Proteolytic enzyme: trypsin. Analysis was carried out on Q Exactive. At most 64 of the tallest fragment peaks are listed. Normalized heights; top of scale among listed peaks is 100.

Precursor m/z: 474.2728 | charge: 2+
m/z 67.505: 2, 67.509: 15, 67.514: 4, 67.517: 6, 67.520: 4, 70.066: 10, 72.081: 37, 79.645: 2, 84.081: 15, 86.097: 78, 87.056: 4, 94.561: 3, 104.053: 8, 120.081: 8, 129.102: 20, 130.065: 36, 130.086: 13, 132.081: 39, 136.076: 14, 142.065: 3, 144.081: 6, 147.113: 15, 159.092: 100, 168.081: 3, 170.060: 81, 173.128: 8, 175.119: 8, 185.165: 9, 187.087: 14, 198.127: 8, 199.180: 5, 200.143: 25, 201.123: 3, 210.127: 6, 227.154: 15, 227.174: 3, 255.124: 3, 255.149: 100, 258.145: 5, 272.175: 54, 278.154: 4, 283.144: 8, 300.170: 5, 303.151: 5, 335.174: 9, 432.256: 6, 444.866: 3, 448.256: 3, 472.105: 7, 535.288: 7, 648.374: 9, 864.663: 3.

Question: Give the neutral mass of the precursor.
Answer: A neutral mass of 946.531 Da follows from (m/z − 1.00728) × 2.

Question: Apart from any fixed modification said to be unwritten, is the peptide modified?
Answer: None to report.

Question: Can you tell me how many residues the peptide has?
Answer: Its length is 8 residues.

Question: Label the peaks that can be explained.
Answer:
147.113: y(1)
278.154: y(2)
335.174: y(3)
448.256: y(4)
535.288: y(5)
648.374: y(6)
300.170: b(2)
129.102: y(1)-H2O
130.086: y(1)-NH3
272.175: a(2)
258.145: internal SLG
84.081: imm K-NH3
86.097: imm L/I
104.053: imm M
159.092: imm W

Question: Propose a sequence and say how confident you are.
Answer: {"WLLSLGMK": "99%"}